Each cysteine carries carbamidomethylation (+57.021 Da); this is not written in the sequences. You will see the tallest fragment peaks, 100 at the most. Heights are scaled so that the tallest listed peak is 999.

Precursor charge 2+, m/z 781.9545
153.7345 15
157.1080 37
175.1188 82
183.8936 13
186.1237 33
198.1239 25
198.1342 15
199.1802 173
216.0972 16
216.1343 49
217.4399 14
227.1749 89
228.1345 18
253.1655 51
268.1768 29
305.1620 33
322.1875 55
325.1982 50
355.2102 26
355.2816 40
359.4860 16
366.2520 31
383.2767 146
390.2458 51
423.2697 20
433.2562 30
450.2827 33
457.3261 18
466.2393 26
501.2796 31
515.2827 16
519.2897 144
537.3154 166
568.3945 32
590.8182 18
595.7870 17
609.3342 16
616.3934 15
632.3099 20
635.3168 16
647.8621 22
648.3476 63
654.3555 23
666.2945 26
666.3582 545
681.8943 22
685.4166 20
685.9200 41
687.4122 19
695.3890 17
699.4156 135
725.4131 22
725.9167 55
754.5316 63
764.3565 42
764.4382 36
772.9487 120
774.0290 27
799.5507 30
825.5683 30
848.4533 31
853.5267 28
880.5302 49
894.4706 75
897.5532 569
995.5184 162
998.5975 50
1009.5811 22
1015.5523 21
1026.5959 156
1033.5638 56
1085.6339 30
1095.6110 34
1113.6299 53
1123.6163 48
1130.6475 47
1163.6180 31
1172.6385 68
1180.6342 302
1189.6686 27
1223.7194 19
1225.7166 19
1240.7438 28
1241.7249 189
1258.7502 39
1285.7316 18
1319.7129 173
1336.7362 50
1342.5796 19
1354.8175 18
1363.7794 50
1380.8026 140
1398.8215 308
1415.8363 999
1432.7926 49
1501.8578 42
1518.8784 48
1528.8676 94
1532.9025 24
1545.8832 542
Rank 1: IIRGKTIDESKRF [firm, 99%]
Elemental formula: C69H119N21O20; Calculated monoisotopic mass: 1561.8940 Da; Intensity explained: 53%; Cleavages seen: 11 of 12; Species: Caenorhabditis elegans; Stretches of unproven order: I7-D8
Peak labels:
b8	897.5532
y5	666.3582
y10	1180.6342
b11	1241.7249
a2	199.1802
y11-17	1319.7129
y4	537.3154
y8	995.5184
b9	1026.5959
b3	383.2767
b12-17	1380.8026
b12^2+	699.4156
parent-18^2+	772.9487
b2	227.1749
y7	894.4706
y5-18	648.3476
y2	322.1875
b10	1113.6299
a9	998.5975
y11	1336.7362
b8-17	880.5302
y12-17	1432.7926
internal SK	216.1343
y9	1123.6163
y6-17	764.3565
a3	355.2816
b10-18	1095.6110
internal GK	186.1237
y3	450.2827
y2-17	305.1620
b5	568.3945
internal ESKR	501.2796
y10-17	1163.6180
b3-17	366.2520
y3-17	433.2562
a10	1085.6339
internal SK-18	198.1239
y12^2+	725.4131
b4-17	423.2697
b11-18	1223.7194
y10^2+	590.8182

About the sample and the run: Taxon: Caenorhabditis elegans. The study asks whether the disordered C-terminal domain of the synaptonemal complex protein SYP-4 carries phosphorylation sites that regulate meiotic crossovers in C. elegans. HA-tagged SYP-4 was immunoprecipitated from meiotic nuclei of synchronised young adults (three biological replicates; two trypsin-digested, one chymotrypsin-digested) and analysed for phosphosites. There are no treatment or genotype comparisons. Conditions of this sample: strain: syp-4::ha(ie29); gfp::cosa-1(meIs8); genotype: HA-tagged SYP-4, GFP-tagged COSA-1; material: meiotic nuclei from germline; time: young adult (48 hours after L1); medium: peptone-enriched nematode growth medium with E. coli OP50; treatment: bait: anti-HA antibody (SYP-4::HA); extract: anti-HA immunoprecipitation, in-gel digestion. enzyme=chymotrypsin.